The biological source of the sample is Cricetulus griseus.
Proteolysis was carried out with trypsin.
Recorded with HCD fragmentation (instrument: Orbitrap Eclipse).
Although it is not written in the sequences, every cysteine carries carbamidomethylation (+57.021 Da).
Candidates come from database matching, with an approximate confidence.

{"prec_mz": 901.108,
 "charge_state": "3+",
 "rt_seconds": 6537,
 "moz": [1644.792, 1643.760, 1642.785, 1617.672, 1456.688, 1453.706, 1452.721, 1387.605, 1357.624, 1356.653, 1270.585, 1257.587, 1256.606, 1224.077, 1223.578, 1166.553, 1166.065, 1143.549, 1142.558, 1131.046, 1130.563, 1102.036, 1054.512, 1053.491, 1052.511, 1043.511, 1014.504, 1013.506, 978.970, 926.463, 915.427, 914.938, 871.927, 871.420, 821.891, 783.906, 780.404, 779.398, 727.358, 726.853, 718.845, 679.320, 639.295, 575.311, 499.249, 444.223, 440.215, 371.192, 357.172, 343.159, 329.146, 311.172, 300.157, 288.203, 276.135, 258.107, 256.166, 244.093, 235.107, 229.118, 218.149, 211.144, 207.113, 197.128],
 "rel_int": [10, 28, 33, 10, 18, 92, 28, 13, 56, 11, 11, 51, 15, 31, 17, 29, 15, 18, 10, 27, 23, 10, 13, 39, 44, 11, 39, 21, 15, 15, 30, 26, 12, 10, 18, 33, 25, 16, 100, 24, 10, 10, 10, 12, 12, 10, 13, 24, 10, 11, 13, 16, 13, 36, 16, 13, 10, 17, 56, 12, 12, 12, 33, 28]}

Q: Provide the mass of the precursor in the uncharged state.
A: First m/z − 1.00728, then × 3: 2700.302 Da.

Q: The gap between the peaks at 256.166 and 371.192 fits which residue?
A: The separation is 115.026, consistent with aspartate (D) at residue mass 115.027.

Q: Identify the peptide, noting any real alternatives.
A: AALDAGVFQSVWVSTDHDEIENVAK (very high, 99%)

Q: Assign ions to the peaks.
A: 218.149 y2, 244.093 int. DAG, 256.166 b3, 300.157 int. ALD, 343.159 int. ENV, 371.192 b4, 499.249 b6, 679.320 y12^2, 821.891 y14^2, 871.420 y15^2, 871.927 y15^2+i, 914.938 y16^2, 978.970 y17^2, 1052.511 y18^2, 1054.512 y9, 1102.036 y19^2, 1166.065 y21^2, 1223.578 y22^2, 1224.077 y22^2+i, 1270.585 y11, 1357.624 y12, 1456.688 y13, 1642.785 y14

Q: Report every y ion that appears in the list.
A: y2, y9, y11, y12, y13, y14, y15, y16, y17, y18, y19, y21 and y22.

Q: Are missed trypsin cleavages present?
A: Missed cleavages: none.

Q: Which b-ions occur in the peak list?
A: b3, b4 and b6.